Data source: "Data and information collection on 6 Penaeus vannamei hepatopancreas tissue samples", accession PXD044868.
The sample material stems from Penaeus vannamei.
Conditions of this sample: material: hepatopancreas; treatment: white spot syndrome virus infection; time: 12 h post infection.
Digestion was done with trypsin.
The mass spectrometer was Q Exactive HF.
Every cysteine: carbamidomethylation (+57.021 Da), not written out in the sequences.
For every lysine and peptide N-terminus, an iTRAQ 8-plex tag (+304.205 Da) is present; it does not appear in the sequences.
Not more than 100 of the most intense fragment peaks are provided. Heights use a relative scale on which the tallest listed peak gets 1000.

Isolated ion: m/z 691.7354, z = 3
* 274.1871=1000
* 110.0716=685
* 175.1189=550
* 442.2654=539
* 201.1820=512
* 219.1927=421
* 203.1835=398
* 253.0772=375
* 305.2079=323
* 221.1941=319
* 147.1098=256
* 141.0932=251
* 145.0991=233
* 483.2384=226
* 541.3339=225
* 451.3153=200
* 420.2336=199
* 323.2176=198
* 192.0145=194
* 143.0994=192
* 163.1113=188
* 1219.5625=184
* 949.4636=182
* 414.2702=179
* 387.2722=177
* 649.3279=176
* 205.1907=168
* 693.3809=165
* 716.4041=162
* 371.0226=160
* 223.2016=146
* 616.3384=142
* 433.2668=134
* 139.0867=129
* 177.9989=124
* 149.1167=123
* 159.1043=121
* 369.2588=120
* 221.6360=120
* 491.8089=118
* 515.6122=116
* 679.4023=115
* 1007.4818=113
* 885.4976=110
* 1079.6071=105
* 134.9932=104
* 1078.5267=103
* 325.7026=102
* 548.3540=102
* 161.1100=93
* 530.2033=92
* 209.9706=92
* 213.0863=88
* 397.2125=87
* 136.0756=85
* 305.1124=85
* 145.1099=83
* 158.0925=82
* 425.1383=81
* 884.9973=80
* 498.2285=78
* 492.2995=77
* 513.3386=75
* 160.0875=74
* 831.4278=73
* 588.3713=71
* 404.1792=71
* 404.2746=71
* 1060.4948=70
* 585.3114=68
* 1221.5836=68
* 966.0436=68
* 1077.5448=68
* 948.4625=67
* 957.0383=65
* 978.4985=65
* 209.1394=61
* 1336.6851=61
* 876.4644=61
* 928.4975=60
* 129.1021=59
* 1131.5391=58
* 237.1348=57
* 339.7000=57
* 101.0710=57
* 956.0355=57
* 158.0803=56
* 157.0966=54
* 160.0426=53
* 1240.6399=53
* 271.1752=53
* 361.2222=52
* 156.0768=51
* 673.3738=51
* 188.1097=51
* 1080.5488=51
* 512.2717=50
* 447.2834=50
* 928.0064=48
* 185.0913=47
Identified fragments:
mz,ion
175.12,y1
361.22,y3
716.40,y6
831.43,y7
978.50,y8
1336.69,y12
369.26,b1^2
491.81,b4^2
548.35,b5^2
679.40,b7^2
158.09,y1-NH3
447.28,b3-H2O^2
101.07,imm(Q)
Assignment: KSSALFDQQVVSR (85%)
Mods: only the fixed ones; Precursor error: +0.2 ppm; Intensity explained: 11%; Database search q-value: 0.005; Taxon: Penaeus vannamei; Neutral mass: 2072.184 Da; Termini: one end was not made by the enzyme